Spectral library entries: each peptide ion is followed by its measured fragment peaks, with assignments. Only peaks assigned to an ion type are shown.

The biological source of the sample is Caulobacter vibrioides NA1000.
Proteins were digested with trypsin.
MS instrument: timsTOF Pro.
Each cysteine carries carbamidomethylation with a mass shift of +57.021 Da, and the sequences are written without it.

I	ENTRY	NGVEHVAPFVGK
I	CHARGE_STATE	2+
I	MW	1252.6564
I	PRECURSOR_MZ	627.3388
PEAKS
204.134 6 = y2, 271.139 4 = b3, 303.200 8 = y3, 344.194 8 = PFV internal, 427.746 4 = y8++, 537.245 11 = b5, 547.324 26 = y5, 608.311 6 = a6,
618.292 8 = b6-H2O, 618.361 16 = y6, 636.311 15 = b6, 707.347 25 = b7, 717.428 10 = y7, 804.407 5 = b8, 854.490 13 = y8, 951.474 6 = b9,
983.529 16 = y9, 1050.536 4 = b10, 1082.587 5 = y10, 1253.666 100 = precursor
How sure: 0.99